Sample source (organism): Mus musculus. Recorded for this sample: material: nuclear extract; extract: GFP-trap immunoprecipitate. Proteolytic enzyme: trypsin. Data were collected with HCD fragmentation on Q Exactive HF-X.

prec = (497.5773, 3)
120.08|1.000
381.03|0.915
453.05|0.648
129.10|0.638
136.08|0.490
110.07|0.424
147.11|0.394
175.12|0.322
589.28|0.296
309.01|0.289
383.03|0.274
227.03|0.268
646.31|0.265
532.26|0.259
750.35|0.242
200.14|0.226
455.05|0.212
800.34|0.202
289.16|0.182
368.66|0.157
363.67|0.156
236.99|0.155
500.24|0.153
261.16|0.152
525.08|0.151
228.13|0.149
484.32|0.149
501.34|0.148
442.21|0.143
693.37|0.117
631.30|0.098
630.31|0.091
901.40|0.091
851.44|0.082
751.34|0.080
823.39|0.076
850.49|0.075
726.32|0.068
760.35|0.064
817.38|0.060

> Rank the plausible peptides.
QVTMLTGNGGGWNR
Conf.: high
Next best: none

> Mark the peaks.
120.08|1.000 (unknown)
381.03|0.915 (unknown)
453.05|0.648 (unknown)
129.10|0.638 (unknown)
136.08|0.490 (unknown)
110.07|0.424 (unknown)
147.11|0.394 (unknown)
175.12|0.322 (y1)
589.28|0.296 (y5)
309.01|0.289 (unknown)
383.03|0.274 (unknown)
227.03|0.268 (unknown)
646.31|0.265 (y6)
532.26|0.259 (y4)
750.35|0.242 (unknown)
200.14|0.226 (a2)
455.05|0.212 (unknown)
800.34|0.202 (y8-NH3)
289.16|0.182 (y2)
368.66|0.157 (unknown)
363.67|0.156 (unknown)
236.99|0.155 (unknown)
500.24|0.153 (unknown)
261.16|0.152 (unknown)
525.08|0.151 (unknown)
228.13|0.149 (b2)
484.32|0.149 (unknown)
501.34|0.148 (unknown)
442.21|0.143 (b4-H2O)
693.37|0.117 (unknown)
631.30|0.098 (unknown)
630.31|0.091 (unknown)
901.40|0.091 (y9-NH3)
851.44|0.082 (unknown)
751.34|0.080 (unknown)
823.39|0.076 (unknown)
850.49|0.075 (unknown)
726.32|0.068 (unknown)
760.35|0.064 (y7)
817.38|0.060 (y8)